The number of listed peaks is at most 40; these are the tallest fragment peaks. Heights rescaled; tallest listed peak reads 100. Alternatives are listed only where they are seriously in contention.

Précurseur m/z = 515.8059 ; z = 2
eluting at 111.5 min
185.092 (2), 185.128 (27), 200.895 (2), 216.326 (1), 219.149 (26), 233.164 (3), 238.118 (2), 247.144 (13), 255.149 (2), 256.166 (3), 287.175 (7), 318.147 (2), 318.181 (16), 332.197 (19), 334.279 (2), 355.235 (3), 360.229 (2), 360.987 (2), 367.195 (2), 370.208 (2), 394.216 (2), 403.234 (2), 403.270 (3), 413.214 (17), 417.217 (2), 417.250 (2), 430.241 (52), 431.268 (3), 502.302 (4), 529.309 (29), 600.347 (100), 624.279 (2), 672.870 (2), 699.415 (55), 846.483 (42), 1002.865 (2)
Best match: ALFVAVPSAR
ID confidence: confident
Mods: none; Monoisotopic mass: 1029.5971 Da; Precursor error: +0.1 ppm; Explained intensity: 90%; Bond coverage: 5 of 9; Protein match: CRISPR-associated protein, CT1975 family (CT1975, Q8KB23); Location: 245-254; Measured neutral mass: 1029.597 Da; Order taken from the database: A1-L2, P7-R10
Interpreted peaks: 430.241 y4 | 529.309 y5 | 600.347 y6 | 699.415 y7 | 846.483 y8 | 185.128 b2 | 332.197 b3 | 431.268 b4 | 502.302 b5 | 413.214 y4-17 | 403.270 a4 | 185.092 PS internal | 219.149 FV-28 internal | 247.144 FV internal | 318.181 FVA internal | 360.229 LFV internal | 417.250 FVAV internal

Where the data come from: The material is from Chlorobaculum tepidum TLS. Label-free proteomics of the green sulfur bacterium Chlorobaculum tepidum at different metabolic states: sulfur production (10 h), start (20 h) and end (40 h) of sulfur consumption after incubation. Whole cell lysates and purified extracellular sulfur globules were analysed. Recorded for this sample: material: whole cell lysate; time: 40 hours post incubation. Enzyme used for proteolysis: trypsin. Fragmentation method: HCD.